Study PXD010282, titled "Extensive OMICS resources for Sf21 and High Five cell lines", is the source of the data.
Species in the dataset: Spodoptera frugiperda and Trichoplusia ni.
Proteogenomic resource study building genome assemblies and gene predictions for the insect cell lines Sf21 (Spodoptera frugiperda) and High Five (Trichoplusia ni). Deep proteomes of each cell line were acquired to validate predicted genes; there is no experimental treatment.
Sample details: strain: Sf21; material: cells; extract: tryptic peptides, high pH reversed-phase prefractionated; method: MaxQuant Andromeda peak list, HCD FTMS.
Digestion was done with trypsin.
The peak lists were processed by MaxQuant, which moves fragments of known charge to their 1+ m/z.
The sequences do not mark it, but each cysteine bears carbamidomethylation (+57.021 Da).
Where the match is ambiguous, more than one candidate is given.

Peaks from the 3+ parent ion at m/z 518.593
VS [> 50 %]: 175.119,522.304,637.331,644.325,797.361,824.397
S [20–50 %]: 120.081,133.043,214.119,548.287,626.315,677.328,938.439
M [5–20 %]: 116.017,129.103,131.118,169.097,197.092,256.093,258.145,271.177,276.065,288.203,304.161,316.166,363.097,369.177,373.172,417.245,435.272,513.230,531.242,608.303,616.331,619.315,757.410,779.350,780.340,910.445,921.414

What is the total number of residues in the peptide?
Peptide length = 13 residues.

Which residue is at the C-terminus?
R (arginine).

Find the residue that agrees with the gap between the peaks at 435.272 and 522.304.
Observed difference: 87.032. Matching residue: serine (S). Residue mass: 87.032.

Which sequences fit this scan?
1. KEDGTLLCDSFIR (almost certain)

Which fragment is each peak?
797.361  y6
522.304  y4
637.331  y5
175.119  y1
644.325  b6
133.043  imm C(cam)
120.081  imm F
626.315  b6-H2O
531.242  b5
513.230  b5-H2O
435.272  y3
288.203  y2
910.445  y7
616.331  a6
757.410  b7
276.065  internal-CD
271.177  y2-NH3
258.145  b2
780.340  y6-NH3
363.097  internal-CDS
779.350  y6-H2O
619.315  y5-H2O
373.172  b3

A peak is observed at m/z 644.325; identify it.
m/z 644.325 = b6; the first 6 residues (KEDGTL), charge 1+.

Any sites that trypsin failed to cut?
No cut occurred after K1, so the count is 1.

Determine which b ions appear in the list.
b2, b3, b5, b6 and b7.